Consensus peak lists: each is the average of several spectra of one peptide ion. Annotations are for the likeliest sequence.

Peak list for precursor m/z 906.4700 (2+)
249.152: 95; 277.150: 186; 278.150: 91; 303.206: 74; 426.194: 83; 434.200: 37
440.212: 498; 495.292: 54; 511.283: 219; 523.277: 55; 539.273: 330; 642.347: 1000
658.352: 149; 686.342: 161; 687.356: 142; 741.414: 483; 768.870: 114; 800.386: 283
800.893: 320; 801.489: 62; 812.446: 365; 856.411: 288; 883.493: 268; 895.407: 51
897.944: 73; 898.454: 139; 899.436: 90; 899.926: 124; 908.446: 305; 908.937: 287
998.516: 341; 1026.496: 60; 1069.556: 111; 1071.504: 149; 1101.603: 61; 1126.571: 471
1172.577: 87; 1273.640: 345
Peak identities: a2 = 249.152 | b2 = 277.150 | b3 = 440.212 | a4 = 511.283 | internal LYVF = 523.277 | b4 = 539.273 | y6 = 642.347 | a5 = 658.352 | b5 = 686.342 | b5 13C = 687.356 | y7 = 741.414 | y8 = 812.446 | y9 = 883.493 | parent-17^2 = 897.944 | parent-17^2 13C = 898.454 | y10 = 998.516 | y11 = 1069.556 | b10 = 1071.504 | y12 = 1126.571 | y13 = 1273.640
Call: YLYVFGADAAVPADALR, firm
Bonds covered: 10 of 16
Order taken from the database: Y1-L2, P12-R17

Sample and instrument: Source organism: Zea mays. Fragmentation type: CID.